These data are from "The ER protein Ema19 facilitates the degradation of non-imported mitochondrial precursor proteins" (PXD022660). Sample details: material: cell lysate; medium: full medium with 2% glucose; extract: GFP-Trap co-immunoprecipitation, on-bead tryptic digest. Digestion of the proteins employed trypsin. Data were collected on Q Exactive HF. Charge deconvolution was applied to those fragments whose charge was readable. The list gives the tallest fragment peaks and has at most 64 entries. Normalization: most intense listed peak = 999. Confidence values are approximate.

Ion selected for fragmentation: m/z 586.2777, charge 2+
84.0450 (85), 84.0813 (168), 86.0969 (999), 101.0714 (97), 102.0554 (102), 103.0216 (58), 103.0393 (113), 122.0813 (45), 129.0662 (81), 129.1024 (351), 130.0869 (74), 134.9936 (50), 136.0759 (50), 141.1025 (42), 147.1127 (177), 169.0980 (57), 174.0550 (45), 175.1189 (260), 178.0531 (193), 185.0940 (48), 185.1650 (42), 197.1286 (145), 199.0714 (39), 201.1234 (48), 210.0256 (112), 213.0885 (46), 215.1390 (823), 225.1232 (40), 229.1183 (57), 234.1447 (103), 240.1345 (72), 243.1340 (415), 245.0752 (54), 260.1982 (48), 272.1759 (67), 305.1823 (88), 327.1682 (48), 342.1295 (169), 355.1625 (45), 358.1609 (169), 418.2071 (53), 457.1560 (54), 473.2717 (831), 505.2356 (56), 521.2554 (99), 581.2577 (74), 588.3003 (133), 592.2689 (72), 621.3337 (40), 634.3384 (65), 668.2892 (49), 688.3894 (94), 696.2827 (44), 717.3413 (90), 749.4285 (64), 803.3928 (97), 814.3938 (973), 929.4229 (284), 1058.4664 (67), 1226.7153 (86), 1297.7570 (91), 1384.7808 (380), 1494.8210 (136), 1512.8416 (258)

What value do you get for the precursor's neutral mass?
Take the m/z, subtract 1.00728, multiply what remains by 2, and you get 1170.541 Da.

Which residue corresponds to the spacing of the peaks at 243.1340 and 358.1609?
Spacing 115.0269 -> aspartate (D), residue mass 115.0269.

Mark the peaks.
147.1127: y1+ +K, 234.1447: y2+ +S, 305.1823: y3+ +A, 473.2717: y5+ +PA, 588.3003: y6+ +D, 717.3413: y7+ +E, 814.3938: y8+ +P, 929.4229: y9+ +D, 1058.4664: y10+ +E, 243.1340: b2+ +IE, 358.1609: b3+ +D, 129.1024: y1-H2O+, 130.0869: y1-NH3+, 225.1232: b2-H2O+, 215.1390: a2+, 141.1025: int(PA-CO), 169.0980: int(PA), 185.0940: int(DP-CO), 213.0885: int(DP), 240.1345: int(PAA), 245.0752: int(ED), 327.1682: int(PAAS), 342.1295: int(EDP), 355.1625: int(DPAA), 457.1560: int(DPED), 581.2577: int(PEDPAA), 84.0450: imm E-H2O, 84.0813: imm K-NH3, 86.0969: imm L/I, 102.0554: imm E

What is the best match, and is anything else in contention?
IEDPEDPAASK
Match confidence: 0.99

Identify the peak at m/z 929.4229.
At m/z 929.4229 the ion is y9+, which denotes the last 9 residues (DPEDPAASK), charge 1+.